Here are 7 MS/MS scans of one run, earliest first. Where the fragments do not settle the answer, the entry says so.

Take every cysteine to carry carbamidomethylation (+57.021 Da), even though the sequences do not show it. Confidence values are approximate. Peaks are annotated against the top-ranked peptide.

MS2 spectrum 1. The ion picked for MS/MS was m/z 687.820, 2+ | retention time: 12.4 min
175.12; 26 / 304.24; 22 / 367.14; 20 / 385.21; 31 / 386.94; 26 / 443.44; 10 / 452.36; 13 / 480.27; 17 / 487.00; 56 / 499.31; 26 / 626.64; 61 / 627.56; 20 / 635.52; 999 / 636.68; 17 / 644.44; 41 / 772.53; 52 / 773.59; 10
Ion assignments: none made
Peptide: none found

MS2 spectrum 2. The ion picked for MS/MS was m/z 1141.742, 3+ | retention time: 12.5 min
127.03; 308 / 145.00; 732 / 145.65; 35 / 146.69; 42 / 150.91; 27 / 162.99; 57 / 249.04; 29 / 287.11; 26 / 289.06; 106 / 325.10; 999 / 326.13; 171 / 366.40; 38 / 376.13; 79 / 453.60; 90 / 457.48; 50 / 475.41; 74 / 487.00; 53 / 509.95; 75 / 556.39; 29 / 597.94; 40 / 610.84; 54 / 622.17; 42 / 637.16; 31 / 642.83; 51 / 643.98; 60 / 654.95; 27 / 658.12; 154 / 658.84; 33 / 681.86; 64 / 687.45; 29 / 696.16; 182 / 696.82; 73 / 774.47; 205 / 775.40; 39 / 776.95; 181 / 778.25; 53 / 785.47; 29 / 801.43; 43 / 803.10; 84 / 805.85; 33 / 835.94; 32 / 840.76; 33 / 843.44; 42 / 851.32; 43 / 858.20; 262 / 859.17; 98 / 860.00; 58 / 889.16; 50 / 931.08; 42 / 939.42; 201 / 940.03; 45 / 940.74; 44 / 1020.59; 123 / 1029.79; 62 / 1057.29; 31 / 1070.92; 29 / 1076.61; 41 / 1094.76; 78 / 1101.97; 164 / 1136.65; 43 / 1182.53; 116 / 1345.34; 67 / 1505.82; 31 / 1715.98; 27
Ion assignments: none made
Peptide: unassigned

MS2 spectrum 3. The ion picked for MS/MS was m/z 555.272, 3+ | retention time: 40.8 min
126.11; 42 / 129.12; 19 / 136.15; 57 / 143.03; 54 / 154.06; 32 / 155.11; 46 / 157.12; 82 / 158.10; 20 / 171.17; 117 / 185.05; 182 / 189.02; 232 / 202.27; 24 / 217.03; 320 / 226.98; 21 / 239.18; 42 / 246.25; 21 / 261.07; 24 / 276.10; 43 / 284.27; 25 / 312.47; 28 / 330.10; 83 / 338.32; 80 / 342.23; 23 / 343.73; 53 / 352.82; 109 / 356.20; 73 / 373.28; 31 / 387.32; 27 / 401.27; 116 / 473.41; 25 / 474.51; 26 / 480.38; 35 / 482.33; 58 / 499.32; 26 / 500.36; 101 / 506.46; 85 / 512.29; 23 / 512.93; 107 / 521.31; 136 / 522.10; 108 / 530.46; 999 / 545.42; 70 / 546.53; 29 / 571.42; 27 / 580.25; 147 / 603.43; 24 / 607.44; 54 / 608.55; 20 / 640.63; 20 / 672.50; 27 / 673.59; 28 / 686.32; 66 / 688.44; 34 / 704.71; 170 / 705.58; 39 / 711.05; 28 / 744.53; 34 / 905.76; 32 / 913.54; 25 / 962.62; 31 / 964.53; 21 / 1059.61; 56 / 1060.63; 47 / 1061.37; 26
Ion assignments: none made
Peptide: no peptide assigned

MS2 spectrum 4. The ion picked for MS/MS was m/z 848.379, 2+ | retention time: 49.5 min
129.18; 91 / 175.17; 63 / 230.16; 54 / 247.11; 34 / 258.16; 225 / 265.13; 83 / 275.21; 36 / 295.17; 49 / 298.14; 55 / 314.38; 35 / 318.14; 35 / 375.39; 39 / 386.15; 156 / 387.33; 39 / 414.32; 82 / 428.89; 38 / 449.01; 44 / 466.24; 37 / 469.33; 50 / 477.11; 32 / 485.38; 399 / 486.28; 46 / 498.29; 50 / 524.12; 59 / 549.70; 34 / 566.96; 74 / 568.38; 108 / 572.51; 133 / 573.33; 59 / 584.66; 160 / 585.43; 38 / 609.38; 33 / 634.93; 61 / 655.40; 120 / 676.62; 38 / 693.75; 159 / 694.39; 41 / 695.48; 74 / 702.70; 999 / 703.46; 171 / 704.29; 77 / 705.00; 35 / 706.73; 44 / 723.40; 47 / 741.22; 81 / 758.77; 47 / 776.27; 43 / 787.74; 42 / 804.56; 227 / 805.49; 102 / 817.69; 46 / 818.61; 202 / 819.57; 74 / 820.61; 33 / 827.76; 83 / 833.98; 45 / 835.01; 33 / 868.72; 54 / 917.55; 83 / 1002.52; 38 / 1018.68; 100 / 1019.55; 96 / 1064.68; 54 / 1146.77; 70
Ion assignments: y1 +R (175.17); y5 (485.38); y6 +S (572.51); y7 +M (703.46); y8 +D (818.61); y9 +V (917.55); y10 +T (1018.68); y11 +Q (1146.77); y13++ +PC (702.70); y3-NH3 (314.38); b2-H2O (275.21); a2 (265.13); y5 iso1 (486.28); y6 iso1 (573.33); y7 iso1 (704.29); y8 iso1 (819.57)
Peptide: EYPCQTVDMSPGGVR - very high, 99%

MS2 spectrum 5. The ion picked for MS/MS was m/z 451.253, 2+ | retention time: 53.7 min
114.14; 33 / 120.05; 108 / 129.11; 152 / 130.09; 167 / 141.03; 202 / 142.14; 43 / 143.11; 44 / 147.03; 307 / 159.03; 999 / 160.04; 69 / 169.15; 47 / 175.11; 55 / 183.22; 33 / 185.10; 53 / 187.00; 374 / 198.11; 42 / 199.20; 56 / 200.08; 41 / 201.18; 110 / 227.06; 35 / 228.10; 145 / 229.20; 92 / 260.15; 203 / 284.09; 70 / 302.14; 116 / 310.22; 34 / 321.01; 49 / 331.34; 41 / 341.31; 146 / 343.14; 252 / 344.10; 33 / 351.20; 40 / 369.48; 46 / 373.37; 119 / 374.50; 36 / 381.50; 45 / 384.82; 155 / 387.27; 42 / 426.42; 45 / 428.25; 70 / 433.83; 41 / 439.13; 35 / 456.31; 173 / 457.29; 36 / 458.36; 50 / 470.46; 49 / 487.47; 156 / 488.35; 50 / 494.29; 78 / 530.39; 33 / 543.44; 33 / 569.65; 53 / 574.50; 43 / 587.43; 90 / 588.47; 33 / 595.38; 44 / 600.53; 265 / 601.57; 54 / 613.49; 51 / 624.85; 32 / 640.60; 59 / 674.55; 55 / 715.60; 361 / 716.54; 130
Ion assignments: y1 +K (147.03); y2 +I (260.15); y3 +L (373.37); y4 +N (487.47); y5 +L (600.53); y6 +D (715.60); b2 +DA (187.00); b3 +D (302.14); y1-H2O (129.11); y1-NH3 (130.09); b2-H2O (169.15); b3-H2O (284.09); a2 (159.03); y3 iso1 (374.50); y4 iso1 (488.35); y5 iso1 (601.57); y6 iso1 (716.54)
Peptide: DADLNLIK - high, 95%

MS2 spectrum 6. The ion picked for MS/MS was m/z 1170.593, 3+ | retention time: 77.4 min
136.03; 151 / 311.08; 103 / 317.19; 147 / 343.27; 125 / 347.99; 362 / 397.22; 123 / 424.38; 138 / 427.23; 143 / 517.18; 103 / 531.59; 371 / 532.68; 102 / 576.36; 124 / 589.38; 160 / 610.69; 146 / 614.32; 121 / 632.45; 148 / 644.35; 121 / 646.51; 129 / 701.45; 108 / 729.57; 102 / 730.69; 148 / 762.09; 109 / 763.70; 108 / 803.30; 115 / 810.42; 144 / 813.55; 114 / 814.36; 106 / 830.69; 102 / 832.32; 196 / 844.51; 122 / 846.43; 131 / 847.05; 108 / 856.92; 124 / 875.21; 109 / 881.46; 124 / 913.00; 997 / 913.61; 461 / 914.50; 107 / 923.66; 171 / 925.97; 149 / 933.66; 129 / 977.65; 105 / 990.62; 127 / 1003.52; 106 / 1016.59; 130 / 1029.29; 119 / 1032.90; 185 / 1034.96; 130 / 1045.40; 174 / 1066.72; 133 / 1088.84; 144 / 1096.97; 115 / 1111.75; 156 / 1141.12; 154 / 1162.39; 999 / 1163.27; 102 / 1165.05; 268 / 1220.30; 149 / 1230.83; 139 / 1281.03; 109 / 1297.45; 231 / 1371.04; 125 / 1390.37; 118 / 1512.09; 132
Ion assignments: none made
Peptide: unknown

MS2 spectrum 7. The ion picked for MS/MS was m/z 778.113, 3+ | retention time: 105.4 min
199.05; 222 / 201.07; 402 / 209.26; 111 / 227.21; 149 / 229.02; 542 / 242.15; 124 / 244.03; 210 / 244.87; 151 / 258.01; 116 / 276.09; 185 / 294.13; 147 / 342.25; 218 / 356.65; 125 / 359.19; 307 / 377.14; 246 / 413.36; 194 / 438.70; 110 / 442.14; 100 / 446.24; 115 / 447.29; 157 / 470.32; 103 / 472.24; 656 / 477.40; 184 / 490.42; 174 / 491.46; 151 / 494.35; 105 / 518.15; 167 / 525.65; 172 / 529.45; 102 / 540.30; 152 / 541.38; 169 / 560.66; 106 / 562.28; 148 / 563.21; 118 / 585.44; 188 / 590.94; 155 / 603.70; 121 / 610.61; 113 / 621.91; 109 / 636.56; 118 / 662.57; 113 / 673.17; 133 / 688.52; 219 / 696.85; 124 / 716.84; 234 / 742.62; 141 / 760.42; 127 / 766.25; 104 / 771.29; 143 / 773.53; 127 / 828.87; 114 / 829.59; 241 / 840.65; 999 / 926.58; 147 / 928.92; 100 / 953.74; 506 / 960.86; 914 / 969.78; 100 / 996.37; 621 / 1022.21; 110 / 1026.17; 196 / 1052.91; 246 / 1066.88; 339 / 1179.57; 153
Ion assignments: none made
Peptide: unidentified

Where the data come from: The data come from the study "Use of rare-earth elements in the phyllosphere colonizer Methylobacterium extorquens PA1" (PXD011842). Origin (species): Methylorubrum extorquens PA1. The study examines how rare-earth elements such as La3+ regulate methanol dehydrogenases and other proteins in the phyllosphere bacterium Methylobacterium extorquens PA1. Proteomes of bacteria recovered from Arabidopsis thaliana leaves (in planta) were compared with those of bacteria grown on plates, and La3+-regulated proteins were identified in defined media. Digestion enzyme: trypsin. The fragmentation method was HCD, and the measurements were made on Orbitrap Fusion. Fragment m/z values are accurate only to about 0.5.